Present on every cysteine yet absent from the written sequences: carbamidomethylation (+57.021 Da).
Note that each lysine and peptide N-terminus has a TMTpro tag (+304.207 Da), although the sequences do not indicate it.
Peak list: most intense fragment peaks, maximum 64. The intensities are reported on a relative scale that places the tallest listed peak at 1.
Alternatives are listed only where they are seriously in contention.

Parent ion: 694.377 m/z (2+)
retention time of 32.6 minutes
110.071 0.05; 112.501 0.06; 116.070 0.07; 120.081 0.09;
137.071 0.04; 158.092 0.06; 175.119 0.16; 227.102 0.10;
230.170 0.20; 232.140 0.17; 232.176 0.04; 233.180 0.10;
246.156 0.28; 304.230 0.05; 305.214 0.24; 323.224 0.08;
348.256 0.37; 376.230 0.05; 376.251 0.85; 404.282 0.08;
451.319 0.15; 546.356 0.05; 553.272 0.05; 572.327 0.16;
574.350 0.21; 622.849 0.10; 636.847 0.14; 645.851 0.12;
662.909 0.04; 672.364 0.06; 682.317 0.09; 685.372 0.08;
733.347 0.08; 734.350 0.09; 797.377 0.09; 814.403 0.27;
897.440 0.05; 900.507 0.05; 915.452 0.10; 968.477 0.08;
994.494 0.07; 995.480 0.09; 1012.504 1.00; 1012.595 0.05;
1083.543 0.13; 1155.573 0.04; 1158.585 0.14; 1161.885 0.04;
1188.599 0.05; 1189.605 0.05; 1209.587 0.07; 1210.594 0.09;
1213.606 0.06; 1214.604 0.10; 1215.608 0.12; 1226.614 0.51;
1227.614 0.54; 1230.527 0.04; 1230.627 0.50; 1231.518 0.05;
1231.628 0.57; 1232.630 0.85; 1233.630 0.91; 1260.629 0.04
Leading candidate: APTPGTASREP, probability 0.99
Modified residues: only the fixed ones; Theoretical neutral mass: 1386.7428 Da; Bond coverage: 6 of 10; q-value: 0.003; Protein match: von Willebrand factor A domain-containing protein 1 (VWA1, Q6PCB0); Protein positions: 435-445; Measured neutral mass: 1386.739 Da; Stretches of unproven order: P4-A7, S8-R9
Matched peaks:
m/z 116.070: y1
m/z 227.102: y2-H2O
m/z 305.214: whole tag
m/z 348.256: a1
m/z 376.251: b1
m/z 546.356: a3
m/z 572.327: b9^2+
m/z 574.350: b3
m/z 636.847: b10^2+
m/z 685.372: precursor-H2O^2+
m/z 797.377: y8-NH3
m/z 814.403: y8
m/z 897.440: y9-H2O
m/z 900.507: b7
m/z 915.452: y9
m/z 994.494: y10-H2O
m/z 995.480: y10-NH3
m/z 1012.504: y10

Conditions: The sample material stems from Homo sapiens. Protease used: trypsin. Fragmentation: HCD; instrument: Orbitrap Exploris 480.